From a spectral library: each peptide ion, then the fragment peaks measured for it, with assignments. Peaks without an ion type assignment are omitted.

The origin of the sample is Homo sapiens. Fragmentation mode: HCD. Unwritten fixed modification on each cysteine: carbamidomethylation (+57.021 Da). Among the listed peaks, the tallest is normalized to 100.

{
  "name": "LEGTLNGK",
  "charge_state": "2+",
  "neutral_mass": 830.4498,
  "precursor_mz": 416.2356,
  "x": [129.103, 147.113, 204.135, 215.140, 243.135, 300.160, 301.151, 318.180, 431.264, 532.318, 571.321, 572.304, 589.334, 700.365, 701.358, 718.376],
  "rel_int": [9, 4, 6, 81, 24, 4, 14, 20, 7, 6, 7, 5, 100, 20, 6, 41],
  "label": ["y1-18", "y1", "y2", "a2", "b2", "b3", "y3-17", "y3", "y4", "y5", "y6-18", "y6-17", "y6", "y7-18", "y7-17", "y7"]
}
Estimated confidence: firm, 99%